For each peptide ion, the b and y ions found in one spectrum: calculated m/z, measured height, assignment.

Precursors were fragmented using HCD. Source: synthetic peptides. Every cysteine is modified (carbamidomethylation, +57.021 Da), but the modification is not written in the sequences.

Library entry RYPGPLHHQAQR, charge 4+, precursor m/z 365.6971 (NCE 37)
175.119=14.0 [y1]
286.153=5.0 [b5(2+)]
303.178=4.0 [y2]
320.172=100.0 [b2]
374.215=13.0 [y3]
388.699=13.0 [y6(2+)]
417.224=2.0 [b3]
445.241=2.0 [y7(2+)]
474.246=31.0 [b4]
493.768=1.0 [y8(2+)]
502.273=28.0 [y4]
579.302=2.0 [b10(2+)]
639.332=45.0 [y5]
776.391=10.0 [y6]
821.442=1.0 [b7]
889.475=3.0 [y7]

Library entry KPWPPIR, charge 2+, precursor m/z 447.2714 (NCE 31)
175.119=8.0 [y1]
226.155=13.0 [b2]
241.658=5.0 [y4(2+)]
334.698=2.0 [y5(2+)]
383.224=21.0 [y6(2+)]
385.256=6.0 [y3]
412.234=10.0 [b3]
482.309=100.0 [y4]
509.287=1.0 [b4]
668.388=37.0 [y5]
719.424=2.0 [b6]
765.441=58.0 [y6]

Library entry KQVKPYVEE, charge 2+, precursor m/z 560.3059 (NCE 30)
148.060=56.4 [y1]
257.161=18.0 [b2]
277.103=46.2 [y2]
356.229=59.0 [b3]
372.724=2.6 [b6(2+)]
376.171=15.4 [y3]
422.258=30.8 [b7(2+)]
484.324=48.7 [b4]
486.779=66.7 [b8(2+)]
581.377=5.1 [b5]
636.288=84.7 [y5]
744.440=35.9 [b6]
764.383=41.0 [y6]
843.509=100.0 [b7]
863.451=64.1 [y7]
972.551=25.6 [b8]
991.509=56.4 [y8]

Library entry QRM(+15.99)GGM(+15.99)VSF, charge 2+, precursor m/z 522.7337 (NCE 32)
166.086=69.0 [y1]
253.118=100.0 [y2]
273.626=12.0 [b5(2+)]
285.167=7.0 [b2]
347.144=71.0 [b6(2+)]
352.187=3.0 [y3]
396.678=16.0 [b7(2+)]
440.194=23.0 [b8(2+)]
489.224=4.0 [b4]
546.245=18.0 [b5]
613.265=2.0 [y6]
693.281=75.0 [b6]
792.349=49.0 [b7]
879.381=12.0 [b8]

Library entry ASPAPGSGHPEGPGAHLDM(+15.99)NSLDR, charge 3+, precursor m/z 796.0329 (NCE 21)
327.166=33.3 [b4]
1030.466=100.0 [y20(2+)]

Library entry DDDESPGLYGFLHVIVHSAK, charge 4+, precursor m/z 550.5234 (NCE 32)
147.113=14.0 [y1]
218.150=6.0 [y2]
221.624=2.0 [y4(2+)]
231.061=32.0 [b2]
305.182=17.0 [y3]
346.088=21.0 [b3]
403.236=3.0 [y11(3+)]
442.241=14.0 [y4]
445.764=28.0 [y8(2+)]
457.591=12.0 [y12(3+)]
475.131=10.0 [b4]
502.306=14.0 [y9(2+)]
541.309=17.0 [y5]
546.644=54.0 [y15(3+)]
562.163=18.0 [b5]
575.654=4.0 [y16(3+)]
575.840=11.0 [y10(2+)]
604.351=92.0 [y11(2+)]
654.393=30.0 [y6]
685.883=100.0 [y12(2+)]
716.237=22.0 [b7]
742.425=13.0 [y13(2+)]
753.462=26.0 [y7]
770.935=35.0 [y14(2+)]
819.462=22.0 [y15(2+)]
829.321=11.0 [b8]
862.978=7.0 [y16(2+)]
890.521=21.0 [y8]
1003.605=5.0 [y9]
1207.695=3.0 [y11]

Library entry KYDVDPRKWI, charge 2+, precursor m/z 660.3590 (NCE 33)
132.102=4.0 [y1]
292.166=3.0 [b2]
318.181=1.0 [y2]
350.219=1.0 [y5(2+)]
407.193=6.0 [b3]
446.276=2.0 [y3]
506.261=1.0 [b4]
514.780=2.0 [y8(2+)]
594.812=2.0 [b9(2+)]
596.311=6.0 [y9(2+)]
621.288=16.0 [b5]
699.430=100.0 [y5]
814.457=2.0 [y6]
874.442=2.0 [b7]
913.525=4.0 [y7]
1028.552=10.0 [y8]
1191.616=9.0 [y9]

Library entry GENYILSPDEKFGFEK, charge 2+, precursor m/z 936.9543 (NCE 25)
147.113=9.0 [y1]
187.071=6.0 [b2]
276.155=11.0 [y2]
301.114=28.0 [b3]
423.224=4.0 [y3]
464.178=61.0 [b4]
480.245=14.0 [y4]
577.262=51.0 [b5]
592.285=3.0 [y10(2+)]
627.314=12.0 [y5]
648.827=3.0 [y11(2+)]
690.346=28.0 [b6]
705.369=7.0 [y12(2+)]
755.409=9.0 [y6]
777.378=23.0 [b7]
786.901=11.0 [y13(2+)]
843.922=20.0 [y14(2+)]
863.902=3.0 [b15(2+)]
884.451=15.0 [y7]
908.444=2.0 [y15(2+)]
989.457=3.0 [b9]
999.478=4.0 [y8]
1096.531=89.0 [y9]
1118.500=2.0 [b10]
1183.563=100.0 [y10]
1296.647=77.0 [y11]
1393.663=3.0 [b12]
1409.731=16.0 [y12]
1572.794=1.0 [y13]

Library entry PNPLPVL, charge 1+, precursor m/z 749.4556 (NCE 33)
212.103=100.0 [b2]
231.170=1.0 [y2]
309.156=59.0 [b3]
328.223=55.0 [y3]
422.240=39.0 [b4]
441.307=4.0 [y4]
519.293=5.0 [b5]
538.360=14.0 [y5]
618.361=3.0 [b6]

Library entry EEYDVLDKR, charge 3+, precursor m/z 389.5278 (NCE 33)
175.119=27.1 [y1]
209.624=2.1 [y3(2+)]
259.092=2.1 [b2]
266.166=15.6 [y4(2+)]
303.214=100.0 [y2]
315.700=20.8 [y5(2+)]
373.214=21.9 [y6(2+)]
418.241=39.6 [y3]
454.745=10.4 [y7(2+)]
531.325=51.0 [y4]
630.393=24.0 [y5]
745.420=22.9 [y6]

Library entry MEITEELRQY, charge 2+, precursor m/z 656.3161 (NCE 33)
182.081=8.0 [y1]
261.090=81.0 [b2]
310.140=3.0 [y2]
374.174=10.0 [b3]
466.241=15.0 [y3]
475.222=5.0 [b4]
579.325=22.0 [y4]
708.367=27.0 [y5]
837.410=38.0 [y6]
938.458=100.0 [y7]
1002.492=5.0 [b8]
1051.542=55.0 [y8]
1180.584=15.0 [y9]